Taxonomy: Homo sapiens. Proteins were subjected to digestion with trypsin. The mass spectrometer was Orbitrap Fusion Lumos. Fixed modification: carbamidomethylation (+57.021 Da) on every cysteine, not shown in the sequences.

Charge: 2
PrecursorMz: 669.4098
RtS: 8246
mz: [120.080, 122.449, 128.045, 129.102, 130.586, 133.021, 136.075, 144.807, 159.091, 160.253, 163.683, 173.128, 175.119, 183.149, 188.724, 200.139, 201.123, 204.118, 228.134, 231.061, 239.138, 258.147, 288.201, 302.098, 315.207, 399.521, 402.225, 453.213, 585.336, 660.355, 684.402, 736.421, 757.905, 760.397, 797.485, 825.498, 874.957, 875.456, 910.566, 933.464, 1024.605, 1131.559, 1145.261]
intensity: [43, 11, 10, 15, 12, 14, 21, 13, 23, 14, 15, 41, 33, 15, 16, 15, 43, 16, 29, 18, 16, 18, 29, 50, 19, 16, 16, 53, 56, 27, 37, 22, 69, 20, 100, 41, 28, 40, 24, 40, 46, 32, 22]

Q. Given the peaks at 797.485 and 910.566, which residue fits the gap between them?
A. Between the peaks lies a gap of 113.081, matching leucine or isoleucine (L/I), for which the residue mass is 113.084.

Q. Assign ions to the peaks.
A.
* 173.128 = a2
* 175.119 = y1
* 201.123 = b2
* 585.336 = y5
* 684.402 = y6
* 797.485 = y7
* 910.566 = y8
* 1024.605 = y9

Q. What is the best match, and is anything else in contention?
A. SIINIIVPLAER (99%)